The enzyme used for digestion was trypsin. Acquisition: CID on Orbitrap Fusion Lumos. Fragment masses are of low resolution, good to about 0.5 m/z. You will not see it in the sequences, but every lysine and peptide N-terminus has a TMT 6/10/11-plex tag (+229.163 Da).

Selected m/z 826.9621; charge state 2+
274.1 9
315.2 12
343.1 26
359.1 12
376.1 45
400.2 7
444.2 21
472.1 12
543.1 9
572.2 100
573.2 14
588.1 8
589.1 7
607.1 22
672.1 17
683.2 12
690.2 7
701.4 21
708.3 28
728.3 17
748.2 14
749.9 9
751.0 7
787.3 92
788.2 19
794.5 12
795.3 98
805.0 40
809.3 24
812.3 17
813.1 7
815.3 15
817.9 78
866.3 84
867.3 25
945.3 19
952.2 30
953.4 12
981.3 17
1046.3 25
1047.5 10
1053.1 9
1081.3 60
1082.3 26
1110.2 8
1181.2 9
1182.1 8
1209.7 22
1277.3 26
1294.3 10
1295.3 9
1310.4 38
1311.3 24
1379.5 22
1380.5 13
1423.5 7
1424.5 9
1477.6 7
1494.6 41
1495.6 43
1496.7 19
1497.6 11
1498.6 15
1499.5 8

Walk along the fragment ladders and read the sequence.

Precursor m/z = 826.9621, charge = 2+, neutral mass = 1651.910 Da.

Take water plus a proton (19.018) as the start and read the y series from the C-terminus:
y1 376.1: +357.1 = K(+229.16)
y3 572.2: +196.1 = possibly P + V
y4 701.4: +129.2 = E
y6 945.3: +243.9 = possibly D + E, or F + P, or L/I + M, or M(+15.99) + P
y7 1046.3: +101.0 = T
y8 1209.7: +163.4 = Y
y9 1310.4: +100.7 = T
The last y ion falls 342.5 short of MH+, which corresponds to L/I with the terminal +229.16

Starting from a proton (1.007), the b series reads from the N-terminus:
b1 343.1: +342.1 = L/I with the terminal +229.16
b2 444.2: +101.1 = T
b3 607.1: +162.9 = Y
b4 708.3: +101.2 = T
b6 952.2: +243.9 = possibly D + E, or F + P, or L/I + M, or M(+15.99) + P
b7 1081.3: +129.1 = E
b9 1277.3: +196.0 = possibly P + V
From the end of the b ladder to the whole peptide (MH+, less water): 357.6 = K(+229.16)

The steps fix LTYT(243.9 Da)E(196.0 Da)K, where a mass stands for residues that they leave open. L is written for L/I.

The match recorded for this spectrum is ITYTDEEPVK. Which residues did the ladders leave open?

243.9 = DE (calculated 244.070)
196.0 = PV (calculated 196.121)
Its calculated mass is 1651.907 Da, and the precursor gives 1651.910.

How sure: firm, 99%
Assigned peaks:
mz,ion
572.2,y3
817.9,p-H2O^2+
1081.3,b7
376.1,y1
1310.4,y9
952.2,b6
708.3,b4
1082.3,b7 iso1
343.1,b1
1277.3,b9
1046.3,y7
1311.3,y9 iso1
1209.7,y8
607.1,b3
444.2,b2
701.4,y4
945.3,y6
812.3,y5-H2O
573.2,y3 iso1
953.4,b6 iso1
359.1,y1-NH3
315.2,a1
683.2,y4-H2O
1047.5,y7 iso1
690.2,b4-H2O